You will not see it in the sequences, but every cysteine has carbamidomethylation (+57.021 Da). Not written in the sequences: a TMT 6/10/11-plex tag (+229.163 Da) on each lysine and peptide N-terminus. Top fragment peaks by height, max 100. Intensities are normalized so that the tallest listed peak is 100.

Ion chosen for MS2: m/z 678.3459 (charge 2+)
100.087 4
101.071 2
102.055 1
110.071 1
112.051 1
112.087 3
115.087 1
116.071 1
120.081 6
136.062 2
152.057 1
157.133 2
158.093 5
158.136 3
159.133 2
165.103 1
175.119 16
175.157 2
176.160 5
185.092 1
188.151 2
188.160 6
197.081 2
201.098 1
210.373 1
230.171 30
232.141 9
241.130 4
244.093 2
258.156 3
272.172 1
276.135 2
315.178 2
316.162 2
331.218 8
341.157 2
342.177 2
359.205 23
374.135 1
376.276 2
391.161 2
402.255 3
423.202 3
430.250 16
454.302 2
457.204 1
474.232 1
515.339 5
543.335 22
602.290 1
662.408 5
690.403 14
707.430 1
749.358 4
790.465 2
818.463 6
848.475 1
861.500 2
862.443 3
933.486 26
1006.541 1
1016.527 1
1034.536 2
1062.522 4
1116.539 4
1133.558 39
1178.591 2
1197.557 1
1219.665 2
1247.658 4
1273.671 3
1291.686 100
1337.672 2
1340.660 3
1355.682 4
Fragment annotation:
ion	m/z
imm Q	101.071
imm E	102.055
imm R-NH3	112.087
imm F	120.081
y1-NH3	158.093
y1	175.119
whole tag	230.171
y2-CH4SO	258.156
a1	331.218
y3-CH4SO	359.205
int FQD	391.161
a2	402.255
y3	423.202
b2	430.250
y4-CH4SO	474.232
a3	515.339
b3	543.335
y5-CH4SO	602.290
a4	662.408
b4	690.403
y6-CH4SO	749.358
a5	790.465
b5	818.463
y7-CH4SO	862.443
b6	933.486
a7	1006.541
b7-H2O	1016.527
b7	1034.536
precursor	1355.682
Best match: EAIFQDTM[Oxidation]R
Confidence in the match: almost certain
Modifications: oxidation on M8 | Calculated monoisotopic mass: 1354.6754 Da | Bond coverage: 7 of 8 | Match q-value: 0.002 | From protein: Pulmonary surfactant-associated protein B (SFTPB, P07988) | Protein positions: 85-93 | Organism: Homo sapiens | Observed mass: 1354.677 Da | Residues whose order the peaks leave open: E1-A2

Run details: Organism of origin: Homo sapiens. Sample details: strain: SPC2 induced pluripotent stem cell line; material: iPSC-derived alveolar epithelial type 2 cells; time: day 113 of differentiation; medium: CK+DCI medium, 3D Matrigel alveolospheres. Proteins were subjected to digestion with trypsin. Acquisition instrument: Q Exactive HF-X. Peaks come from MaxQuant's processed lists, in which most multiply charged fragments are given as 1+.